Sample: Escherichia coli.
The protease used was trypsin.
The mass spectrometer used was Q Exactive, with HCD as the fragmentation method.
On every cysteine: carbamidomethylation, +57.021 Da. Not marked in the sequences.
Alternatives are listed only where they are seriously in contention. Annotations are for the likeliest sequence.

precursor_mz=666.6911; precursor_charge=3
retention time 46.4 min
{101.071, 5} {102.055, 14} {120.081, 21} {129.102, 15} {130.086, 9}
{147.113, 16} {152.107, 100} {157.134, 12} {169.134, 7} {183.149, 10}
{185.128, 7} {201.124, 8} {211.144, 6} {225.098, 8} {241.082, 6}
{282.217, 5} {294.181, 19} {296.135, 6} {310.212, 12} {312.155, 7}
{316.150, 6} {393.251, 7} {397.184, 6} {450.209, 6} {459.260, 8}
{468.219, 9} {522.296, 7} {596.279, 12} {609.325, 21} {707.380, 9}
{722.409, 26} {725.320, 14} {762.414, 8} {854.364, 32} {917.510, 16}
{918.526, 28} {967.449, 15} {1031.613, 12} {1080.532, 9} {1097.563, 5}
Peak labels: {"y1 +K": 147.11, "y2 +F": 294.18, "y3 +V": 393.25, "y4 +E": 522.30, "y5 +S": 609.33, "y6 +L": 722.41, "y7 +K[+68.0262]": 918.53, "y8 +L": 1031.61, "b2 +SH": 225.10, "b3 +A": 296.14, "b4 +T": 397.18, "b5 +A": 468.22, "b6 +Q": 596.28, "b7 +E": 725.32, "b8 +E": 854.36, "b9 +I": 967.45, "b10 +L": 1080.53, "y1-H2O": 129.10, "y1-NH3": 130.09, "b5-H2O": 450.21, "internal-LS": 201.12, "internal-LK[+68.0262]-CO": 282.22, "internal-LK[+68.0262]": 310.21, "internal-SEV": 316.15, "immonium Q": 101.07, "immonium E": 102.06, "immonium F": 120.08}
Best candidate: SHATAQEEILK[+68.0262]LSEVFK
Confidence: 99%
Mass error: +2.3 ppm; From protein: RNA polymerase sigma factor RpoD (rpoD, P00579); Location: 241-257; Organism: Escherichia coli; Observed mass: 1997.051 Da